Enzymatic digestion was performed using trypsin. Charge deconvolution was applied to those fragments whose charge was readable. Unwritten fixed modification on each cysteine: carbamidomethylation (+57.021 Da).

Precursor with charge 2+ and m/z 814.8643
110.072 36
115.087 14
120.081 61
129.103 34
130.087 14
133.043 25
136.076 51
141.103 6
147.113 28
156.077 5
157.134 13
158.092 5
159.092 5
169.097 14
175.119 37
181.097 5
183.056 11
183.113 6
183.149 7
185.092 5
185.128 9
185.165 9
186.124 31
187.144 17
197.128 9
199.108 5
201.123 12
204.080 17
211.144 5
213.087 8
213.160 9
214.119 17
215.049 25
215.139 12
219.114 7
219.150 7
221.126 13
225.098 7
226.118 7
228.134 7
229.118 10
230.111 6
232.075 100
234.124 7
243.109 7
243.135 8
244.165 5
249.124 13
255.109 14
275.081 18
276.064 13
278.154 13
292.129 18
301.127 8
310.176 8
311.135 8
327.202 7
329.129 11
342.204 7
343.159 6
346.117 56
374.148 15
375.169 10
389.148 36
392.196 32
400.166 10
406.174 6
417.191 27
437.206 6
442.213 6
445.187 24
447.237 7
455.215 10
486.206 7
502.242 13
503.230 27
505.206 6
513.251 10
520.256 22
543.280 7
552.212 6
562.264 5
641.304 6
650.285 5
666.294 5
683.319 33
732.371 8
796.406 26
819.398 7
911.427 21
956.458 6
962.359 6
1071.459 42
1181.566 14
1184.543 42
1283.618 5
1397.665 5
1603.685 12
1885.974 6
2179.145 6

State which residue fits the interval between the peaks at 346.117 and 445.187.
The spacing of 99.070 matches valine (V), whose residue mass is 99.068.

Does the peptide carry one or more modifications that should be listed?
No, nothing to report.

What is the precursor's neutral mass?
Computed: 1627.714 Da. Method: (m/z − 1.00728) × 2.

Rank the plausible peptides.
ACNVLCDLYQNMK
Probability correct: 0.99

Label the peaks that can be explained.
147.113 (y1) | 278.154 (y2) | 392.196 (y3) | 520.256 (y4) | 683.319 (y5) | 796.406 (y6) | 911.427 (y7) | 1071.459 (y8) | 1184.543 (y9) | 1283.618 (y10) | 1397.665 (y11) | 232.075 (b2) | 346.117 (b3) | 445.187 (b4) | 129.103 (y1-H2O) | 130.087 (y1-NH3) | 375.169 (y3-NH3) | 502.242 (y4-H2O) | 503.230 (y4-NH3) | 666.294 (y5-NH3) | 204.080 (a2) | 417.191 (a4) | 327.202 (internal-NVL) | 374.148 (internal-CNV) | 389.148 (internal-LCD) | 406.174 (internal-YQN) | 552.212 (internal-CDLY) | 133.043 (imm C(cam)) | 136.076 (imm Y)

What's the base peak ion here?
The ion at m/z 232.075 is b2, corresponding to the first 2 residues (AC), charge 1+.

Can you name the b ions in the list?
b2, b3 and b4.

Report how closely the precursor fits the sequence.
Against the calculated m/z of 814.8651, the error is -1.0 ppm.